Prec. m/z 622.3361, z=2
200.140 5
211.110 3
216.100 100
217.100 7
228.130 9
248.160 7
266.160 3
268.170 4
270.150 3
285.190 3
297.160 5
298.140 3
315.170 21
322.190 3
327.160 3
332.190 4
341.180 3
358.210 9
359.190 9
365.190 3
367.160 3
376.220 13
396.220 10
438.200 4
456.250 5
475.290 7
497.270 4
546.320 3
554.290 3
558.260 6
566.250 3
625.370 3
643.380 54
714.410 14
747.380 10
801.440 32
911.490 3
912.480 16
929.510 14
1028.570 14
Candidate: SQVQSAPAVQTK (0.99)
Calculated monoisotopic mass: 1242.6568 Da | Share of listed intensity explained: 79% | Peptide ends: one end was not made by the enzyme | Order not fixed by the main ion series: S1-Q2, T11-K12
Matched peaks:
200.140 5 unknown
211.110 3 unknown
216.100 100 b2
217.100 7 unknown
228.130 9 unknown
248.160 7 y2
266.160 3 unknown
268.170 4 unknown
270.150 3 unknown
285.190 3 unknown
297.160 5 b3-18
298.140 3 b3-17
315.170 21 b3
322.190 3 y6(2+)
327.160 3 unknown
332.190 4 unknown
341.180 3 unknown
358.210 9 y3-18
359.190 9 y3-17
365.190 3 unknown
367.160 3 unknown
376.220 13 y3
396.220 10 unknown
438.200 4 unknown
456.250 5 y9-18(2+)
475.290 7 y4
497.270 4 internal PAVQT
546.320 3 y5
554.290 3 unknown
558.260 6 unknown
566.250 3 unknown
625.370 3 y6-18
643.380 54 y6
714.410 14 y7
747.380 10 unknown
801.440 32 y8
911.490 3 y9-18
912.480 16 y9-17
929.510 14 y9
1028.570 14 y10

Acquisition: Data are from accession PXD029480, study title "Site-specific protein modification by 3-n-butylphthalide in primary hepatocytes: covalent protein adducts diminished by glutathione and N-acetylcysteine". The origin of the sample is Rattus norvegicus. Enzymatic digestion was performed using trypsin. The instrument used was Q Exactive HF-X.